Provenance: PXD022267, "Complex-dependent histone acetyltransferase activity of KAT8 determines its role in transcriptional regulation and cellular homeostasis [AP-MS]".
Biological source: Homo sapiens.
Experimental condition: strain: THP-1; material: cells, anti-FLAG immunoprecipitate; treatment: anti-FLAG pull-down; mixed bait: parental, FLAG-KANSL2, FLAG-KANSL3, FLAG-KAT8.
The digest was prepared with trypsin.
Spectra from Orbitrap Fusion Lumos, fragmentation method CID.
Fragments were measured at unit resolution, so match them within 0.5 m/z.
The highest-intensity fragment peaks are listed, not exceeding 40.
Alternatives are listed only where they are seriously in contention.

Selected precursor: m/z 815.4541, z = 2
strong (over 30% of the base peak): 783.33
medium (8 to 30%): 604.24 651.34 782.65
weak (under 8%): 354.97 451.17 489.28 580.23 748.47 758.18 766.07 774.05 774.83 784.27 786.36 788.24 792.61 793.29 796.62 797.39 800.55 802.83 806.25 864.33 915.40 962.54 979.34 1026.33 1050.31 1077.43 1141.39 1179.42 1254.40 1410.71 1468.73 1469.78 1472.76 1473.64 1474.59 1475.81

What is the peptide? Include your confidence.
(+304.21)-ALDM(+15.99)LDAEK(+304.21) - firm, 99%

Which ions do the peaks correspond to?
- y1, 451.17
- b2, 489.28
- y2, 580.23
- b3, 604.24
- y3, 651.34
- prec-H2O^2, 806.25
- b5, 864.33
- b6, 979.34
- y6, 1026.33
- b7, 1050.31
- b8, 1179.42

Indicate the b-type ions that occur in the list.
b2, b3, b5, b6, b7 and b8.